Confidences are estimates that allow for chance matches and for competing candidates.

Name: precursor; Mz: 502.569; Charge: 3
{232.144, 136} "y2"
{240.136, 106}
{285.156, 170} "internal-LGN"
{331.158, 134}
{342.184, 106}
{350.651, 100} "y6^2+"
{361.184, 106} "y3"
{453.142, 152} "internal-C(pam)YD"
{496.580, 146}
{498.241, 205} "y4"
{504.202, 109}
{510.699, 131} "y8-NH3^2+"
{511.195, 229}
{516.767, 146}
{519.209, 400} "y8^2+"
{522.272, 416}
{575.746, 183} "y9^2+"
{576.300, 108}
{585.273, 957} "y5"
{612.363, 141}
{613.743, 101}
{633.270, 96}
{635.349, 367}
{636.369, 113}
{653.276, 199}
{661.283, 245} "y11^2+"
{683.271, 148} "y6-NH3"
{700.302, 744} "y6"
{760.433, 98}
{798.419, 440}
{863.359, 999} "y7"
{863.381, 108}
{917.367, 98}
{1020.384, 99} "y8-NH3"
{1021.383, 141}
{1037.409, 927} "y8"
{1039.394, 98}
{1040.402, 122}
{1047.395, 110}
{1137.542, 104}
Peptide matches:
  ALGNIC(pam)YDSHEGR | 99%
Elemental formula: C62H96N20O22S | Calculated mass: 1504.6729 Da | Backbone bonds with an ion: 9 of 12 | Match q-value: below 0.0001 | Protein's organism: Homo sapiens | Measured neutral mass: 1504.685 Da | Residues whose order the peaks leave open: A1-L2, G3-N4, G12-R13

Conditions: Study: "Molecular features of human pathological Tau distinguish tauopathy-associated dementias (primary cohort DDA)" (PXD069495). Biological source: Homo sapiens. Sample conditions: material: cerebral cortex; clinical group: chronic traumatic encephalopathy; extract: sarkosyl-insoluble fraction. The peptides result from digestion with trypsin. Spectra were acquired on timsTOF Pro.